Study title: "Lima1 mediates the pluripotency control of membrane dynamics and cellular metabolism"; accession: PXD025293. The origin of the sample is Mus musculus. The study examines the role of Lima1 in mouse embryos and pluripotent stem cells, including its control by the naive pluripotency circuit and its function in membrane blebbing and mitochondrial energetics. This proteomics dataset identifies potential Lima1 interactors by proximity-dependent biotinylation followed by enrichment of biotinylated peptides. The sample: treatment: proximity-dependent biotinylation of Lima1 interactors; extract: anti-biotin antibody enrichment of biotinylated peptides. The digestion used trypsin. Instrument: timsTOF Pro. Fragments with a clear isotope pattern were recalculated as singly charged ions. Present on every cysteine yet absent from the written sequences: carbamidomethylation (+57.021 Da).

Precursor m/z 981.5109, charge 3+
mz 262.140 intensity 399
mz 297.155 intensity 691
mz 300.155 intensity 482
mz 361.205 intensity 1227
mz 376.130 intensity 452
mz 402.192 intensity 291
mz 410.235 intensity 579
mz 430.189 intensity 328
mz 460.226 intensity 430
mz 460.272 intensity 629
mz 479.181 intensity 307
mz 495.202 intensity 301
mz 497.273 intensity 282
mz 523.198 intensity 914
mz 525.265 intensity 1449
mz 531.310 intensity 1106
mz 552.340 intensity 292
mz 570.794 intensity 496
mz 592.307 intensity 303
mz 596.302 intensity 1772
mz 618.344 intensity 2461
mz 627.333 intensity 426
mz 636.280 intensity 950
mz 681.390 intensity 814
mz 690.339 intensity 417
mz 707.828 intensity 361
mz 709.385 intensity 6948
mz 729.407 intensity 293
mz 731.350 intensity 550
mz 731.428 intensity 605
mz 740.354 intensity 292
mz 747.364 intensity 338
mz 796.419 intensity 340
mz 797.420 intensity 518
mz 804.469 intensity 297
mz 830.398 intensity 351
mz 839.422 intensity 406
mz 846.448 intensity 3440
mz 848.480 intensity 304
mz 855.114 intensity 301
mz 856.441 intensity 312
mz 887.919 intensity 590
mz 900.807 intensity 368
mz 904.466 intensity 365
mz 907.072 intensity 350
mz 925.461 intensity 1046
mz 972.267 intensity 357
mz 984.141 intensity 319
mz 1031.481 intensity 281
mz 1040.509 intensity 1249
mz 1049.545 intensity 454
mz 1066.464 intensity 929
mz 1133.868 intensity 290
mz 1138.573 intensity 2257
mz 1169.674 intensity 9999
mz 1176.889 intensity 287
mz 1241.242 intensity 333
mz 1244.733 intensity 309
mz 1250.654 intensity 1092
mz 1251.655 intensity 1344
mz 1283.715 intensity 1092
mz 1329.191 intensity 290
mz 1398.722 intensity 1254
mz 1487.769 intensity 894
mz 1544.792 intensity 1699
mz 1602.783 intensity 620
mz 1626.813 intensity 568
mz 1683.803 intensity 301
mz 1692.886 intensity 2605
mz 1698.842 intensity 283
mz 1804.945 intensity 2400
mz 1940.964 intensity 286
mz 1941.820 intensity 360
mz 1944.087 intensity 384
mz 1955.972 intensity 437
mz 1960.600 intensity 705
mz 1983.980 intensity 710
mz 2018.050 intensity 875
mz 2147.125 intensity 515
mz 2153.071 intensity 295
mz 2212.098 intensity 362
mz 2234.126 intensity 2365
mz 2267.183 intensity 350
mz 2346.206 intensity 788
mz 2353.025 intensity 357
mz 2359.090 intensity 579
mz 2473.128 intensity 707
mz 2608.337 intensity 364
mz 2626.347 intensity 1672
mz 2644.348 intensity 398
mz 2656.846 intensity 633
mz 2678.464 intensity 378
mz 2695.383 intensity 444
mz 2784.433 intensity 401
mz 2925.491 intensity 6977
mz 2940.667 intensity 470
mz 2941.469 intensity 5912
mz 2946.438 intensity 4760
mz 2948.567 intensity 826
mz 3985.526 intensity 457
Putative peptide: VEAPQALSENVLFGM[Oxidation]GNPLLDISAVVDK
Probability: 99%
PTMs: oxidation on M15
Error: +0.1 ppm
Intensity explained: 53%
Cleavages seen: 21 of 27
Source protein: Adenosine kinase (Adk, P55264)
Location: 14-41
Species: Mus musculus
Assigned peaks: 262.140 is y2; 297.155 is int. APQ; 300.155 is b3; 361.205 is y3; 376.130 is int. GM[Oxidation]GN; 410.235 is int. PQAL; 430.189 is int. SENV; 460.272 is y4; 497.273 is a5; 525.265 is b5; 531.310 is y5; 552.340 is int. PLLDI; 596.302 is b6; 618.344 is y6; 681.390 is a7; 709.385 is b7; 731.428 is y7; 796.419 is b8; 846.448 is y8; 925.461 is b9; 1138.573 is b11; 1169.674 is y11; 1251.655 is b12; 1283.715 is y12; 1398.722 is b13; 1487.769 is y14; 1544.792 is y15; 1602.783 is b15; 1804.945 is y17; 1955.972 is a19; 1983.980 is b19; 2018.050 is y19; 2212.098 is b21; 2234.126 is y21; 2626.347 is y25-NH3